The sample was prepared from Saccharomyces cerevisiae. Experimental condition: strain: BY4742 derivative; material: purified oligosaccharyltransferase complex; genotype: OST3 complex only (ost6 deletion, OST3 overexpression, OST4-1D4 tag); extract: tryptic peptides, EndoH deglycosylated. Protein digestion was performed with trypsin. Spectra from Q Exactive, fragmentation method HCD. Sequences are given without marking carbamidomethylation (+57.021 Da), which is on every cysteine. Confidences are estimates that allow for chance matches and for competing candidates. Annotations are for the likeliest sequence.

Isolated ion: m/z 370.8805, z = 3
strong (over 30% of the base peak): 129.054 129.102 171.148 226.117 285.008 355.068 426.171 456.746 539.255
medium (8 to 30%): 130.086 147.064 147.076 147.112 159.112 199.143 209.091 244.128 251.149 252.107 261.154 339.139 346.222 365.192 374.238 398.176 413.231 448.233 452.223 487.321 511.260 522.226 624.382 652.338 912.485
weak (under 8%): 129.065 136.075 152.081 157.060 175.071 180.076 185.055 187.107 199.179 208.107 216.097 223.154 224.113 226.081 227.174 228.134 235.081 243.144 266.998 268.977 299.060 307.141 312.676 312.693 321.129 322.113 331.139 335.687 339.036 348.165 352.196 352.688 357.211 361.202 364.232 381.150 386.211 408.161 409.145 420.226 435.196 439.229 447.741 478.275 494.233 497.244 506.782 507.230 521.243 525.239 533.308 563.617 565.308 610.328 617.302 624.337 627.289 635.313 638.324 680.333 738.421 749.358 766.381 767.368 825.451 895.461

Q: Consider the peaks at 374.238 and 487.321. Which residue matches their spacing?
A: Between the peaks lies a gap of 113.083, matching leucine or isoleucine (L/I), for which the residue mass is 113.084.

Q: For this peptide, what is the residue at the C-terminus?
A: Lysine (K).

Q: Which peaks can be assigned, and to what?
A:
129.102	y1-H2O
130.086	y1-NH3
147.112	y1
171.148	a2
199.143	b2
243.144	y2-H2O
244.128	y2-NH3
261.154	y2
312.693	y5^2
321.129	int. SNH-H2O
339.139	int. SNH
357.211	y3-NH3
361.202	y6-NH3^2
364.232	int. HLL
365.192	int. NHL
374.238	y3
413.231	y7^2
426.171	int. SSNH
447.741	y8-H2O^2
448.233	y8-NH3^2
452.223	int. SNHL
456.746	y8^2
478.275	int. NHLL
487.321	y4
624.382	y5
738.421	y6
825.451	y7
895.461	y8-NH3
912.485	y8

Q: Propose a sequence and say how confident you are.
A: VVSSNHLLNK
Posterior probability: 99%

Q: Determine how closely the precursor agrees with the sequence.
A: +0.3 ppm, based on a calculated m/z of 370.8804.

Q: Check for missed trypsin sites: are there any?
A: Zero.